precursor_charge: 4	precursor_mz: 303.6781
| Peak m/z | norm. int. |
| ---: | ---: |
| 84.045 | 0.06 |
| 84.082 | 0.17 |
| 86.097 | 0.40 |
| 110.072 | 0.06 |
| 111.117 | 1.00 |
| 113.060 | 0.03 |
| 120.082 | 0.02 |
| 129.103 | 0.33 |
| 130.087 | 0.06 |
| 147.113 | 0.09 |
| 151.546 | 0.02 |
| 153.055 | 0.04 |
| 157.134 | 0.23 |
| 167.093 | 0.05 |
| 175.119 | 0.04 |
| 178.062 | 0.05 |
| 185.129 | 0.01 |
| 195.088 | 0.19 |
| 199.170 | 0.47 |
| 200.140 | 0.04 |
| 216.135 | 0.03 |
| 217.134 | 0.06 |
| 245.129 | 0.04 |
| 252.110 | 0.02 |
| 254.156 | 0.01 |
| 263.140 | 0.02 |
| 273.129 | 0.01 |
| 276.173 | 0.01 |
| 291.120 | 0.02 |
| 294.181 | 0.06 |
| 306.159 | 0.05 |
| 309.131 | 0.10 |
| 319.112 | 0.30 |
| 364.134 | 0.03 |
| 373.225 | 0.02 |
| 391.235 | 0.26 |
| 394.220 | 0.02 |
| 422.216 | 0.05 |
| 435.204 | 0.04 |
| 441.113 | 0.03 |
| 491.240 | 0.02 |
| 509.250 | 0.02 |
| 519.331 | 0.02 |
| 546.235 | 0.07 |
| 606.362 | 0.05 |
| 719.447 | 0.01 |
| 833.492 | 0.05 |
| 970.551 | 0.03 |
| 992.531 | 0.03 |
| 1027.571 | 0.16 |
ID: AIGHNISKPFK
Assignment confidence: 99%
Modified residues: none
Precursor error: +0.9 ppm
Explained intensity: 44%
Bond coverage: 9 of 10
Taxon: Helicobacter pylori
Precursor neutral mass: 1210.683 Da
Residues the ladder does not order: A1-I2
Interpreted peaks: 86.097 imm L/I, 129.103 y1-H2O, 391.235 y3, 157.134 a2, 84.082 imm K-NH3, 1027.571 y9, 309.131 int(GHN), 147.113 y1, 110.072 imm H, 130.087 y1-NH3, 294.181 y2, 833.492 y7, 606.362 y5, 422.216 int(IGHN), 970.551 y8, 373.225 y3-H2O, 120.082 imm F, 519.331 y4, 185.129 b2, 276.173 y2-H2O, 719.447 y6

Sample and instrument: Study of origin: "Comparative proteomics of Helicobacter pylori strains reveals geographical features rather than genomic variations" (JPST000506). Sample details: organism: Helicobacter pylori. The enzyme used for digestion was trypsin.